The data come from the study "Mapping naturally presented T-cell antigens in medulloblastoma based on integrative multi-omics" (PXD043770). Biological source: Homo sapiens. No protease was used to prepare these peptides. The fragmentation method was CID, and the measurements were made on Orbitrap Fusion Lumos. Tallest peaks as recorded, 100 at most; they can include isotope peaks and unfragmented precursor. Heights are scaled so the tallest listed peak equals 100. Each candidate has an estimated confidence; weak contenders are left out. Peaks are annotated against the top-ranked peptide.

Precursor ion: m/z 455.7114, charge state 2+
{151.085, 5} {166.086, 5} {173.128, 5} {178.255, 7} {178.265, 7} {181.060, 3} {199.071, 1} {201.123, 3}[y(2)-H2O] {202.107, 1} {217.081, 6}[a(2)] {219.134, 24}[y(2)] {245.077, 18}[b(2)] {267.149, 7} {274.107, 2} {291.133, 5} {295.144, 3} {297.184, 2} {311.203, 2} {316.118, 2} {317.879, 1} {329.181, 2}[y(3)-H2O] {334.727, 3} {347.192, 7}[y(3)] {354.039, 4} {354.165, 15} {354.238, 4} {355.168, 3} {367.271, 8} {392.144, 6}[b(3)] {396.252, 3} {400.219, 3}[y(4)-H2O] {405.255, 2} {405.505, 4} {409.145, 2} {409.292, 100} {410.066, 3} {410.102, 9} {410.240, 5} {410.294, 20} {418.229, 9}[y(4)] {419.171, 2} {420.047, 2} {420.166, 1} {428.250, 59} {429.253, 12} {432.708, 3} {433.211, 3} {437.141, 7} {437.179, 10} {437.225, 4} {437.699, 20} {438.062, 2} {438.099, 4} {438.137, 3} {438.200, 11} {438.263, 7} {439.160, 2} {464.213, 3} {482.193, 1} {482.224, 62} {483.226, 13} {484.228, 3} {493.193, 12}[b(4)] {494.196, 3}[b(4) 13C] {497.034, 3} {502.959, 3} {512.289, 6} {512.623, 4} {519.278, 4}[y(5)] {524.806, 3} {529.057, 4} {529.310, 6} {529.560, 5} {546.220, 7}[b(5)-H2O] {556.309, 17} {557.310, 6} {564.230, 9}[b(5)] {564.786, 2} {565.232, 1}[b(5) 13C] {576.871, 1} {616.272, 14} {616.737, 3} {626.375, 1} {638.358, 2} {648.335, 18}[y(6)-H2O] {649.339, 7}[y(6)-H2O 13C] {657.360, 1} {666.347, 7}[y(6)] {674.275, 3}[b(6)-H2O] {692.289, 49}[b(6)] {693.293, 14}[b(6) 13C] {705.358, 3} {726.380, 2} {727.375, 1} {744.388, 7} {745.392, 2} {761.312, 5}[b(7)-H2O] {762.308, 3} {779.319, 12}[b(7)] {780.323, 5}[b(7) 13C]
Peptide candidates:
* DEFTAQSI 99%
Elemental formula: C39H59N9O16
Calculated monoisotopic mass: 909.4080 Da
Intensity explained: 29%
Backbone bonds with an ion: 6 of 7
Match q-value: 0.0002
Taxon: Homo sapiens
Observed mass: 909.408 Da
Residues the ladder does not order: D1-E2
Probable co-eluting peptide: VSAGIQTSF/2 at m/z 455.24, with y(1) 166.086, y(3) 354.165, b(5) 428.250, y(4) 482.224, b(6) 556.309, b(7) 657.360, b(8) 744.388